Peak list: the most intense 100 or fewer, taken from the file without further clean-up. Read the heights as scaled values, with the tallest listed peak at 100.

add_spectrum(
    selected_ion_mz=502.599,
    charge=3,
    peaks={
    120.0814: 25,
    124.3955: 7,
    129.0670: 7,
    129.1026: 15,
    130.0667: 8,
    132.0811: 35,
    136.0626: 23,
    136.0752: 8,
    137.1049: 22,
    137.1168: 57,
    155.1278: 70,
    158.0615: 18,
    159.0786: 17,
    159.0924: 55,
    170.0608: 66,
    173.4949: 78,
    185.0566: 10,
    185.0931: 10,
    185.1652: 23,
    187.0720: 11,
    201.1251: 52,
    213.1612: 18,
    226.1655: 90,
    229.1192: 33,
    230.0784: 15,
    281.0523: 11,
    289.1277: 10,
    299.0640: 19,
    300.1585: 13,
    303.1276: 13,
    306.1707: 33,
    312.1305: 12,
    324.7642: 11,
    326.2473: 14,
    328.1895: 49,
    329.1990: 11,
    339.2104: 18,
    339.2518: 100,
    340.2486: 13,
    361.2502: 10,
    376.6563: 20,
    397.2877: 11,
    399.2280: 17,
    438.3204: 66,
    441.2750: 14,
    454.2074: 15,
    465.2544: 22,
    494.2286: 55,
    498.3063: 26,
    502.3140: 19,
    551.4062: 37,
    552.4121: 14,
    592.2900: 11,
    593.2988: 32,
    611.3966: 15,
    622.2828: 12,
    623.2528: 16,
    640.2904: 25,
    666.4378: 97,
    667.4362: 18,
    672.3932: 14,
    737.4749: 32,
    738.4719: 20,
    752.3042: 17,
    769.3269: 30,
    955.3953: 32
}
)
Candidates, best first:
  WK(+8)DSDEADLVLAK(+8): 99%
Elemental formula: C54[13C]12H104N12[15N]4O23 | Calculated mass: 1504.7744 Da | Explained intensity: 64% | From protein: Chromobox protein homolog 3 (CBX3, Q13185) | Measured neutral mass: 1504.775 Da | Order not fixed by the main ion series: W1-D5
Marked peaks: 137.12 is y1-H2O, 155.13 is y1, 159.08 is int AD-CO, 159.09 is immonium W, 185.17 is int LV-CO, 187.07 is int AD, 201.13 is int DL-CO, 213.16 is int LV, 226.17 is y2, 229.12 is int DL, 300.16 is int ADL, 306.17 is b2-NH3, 312.13 is b5-NH3^2, 326.25 is int LVL, 328.19 is int DLV, 329.20 is int DLV isotope, 339.25 is y3, 376.66 is b6-NH3^2, 397.29 is int LVLA, 399.23 is int ADLV, 438.32 is y4, 441.28 is int DLVL, 454.21 is int K(+8)DSD, 551.41 is y5, 552.41 is y5 isotope, 622.28 is b5-H2O, 623.25 is b5-NH3, 640.29 is b5, 666.44 is y6, 667.44 is y6 isotope, 737.47 is y7, 738.47 is y7 isotope, 752.30 is b6-NH3, 769.33 is b6, 955.40 is b8

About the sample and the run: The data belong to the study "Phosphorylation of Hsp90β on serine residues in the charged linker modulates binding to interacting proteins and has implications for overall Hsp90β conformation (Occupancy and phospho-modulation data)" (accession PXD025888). The sample originates from Homo sapiens. Tandem mass spectra were obtained on Orbitrap Fusion.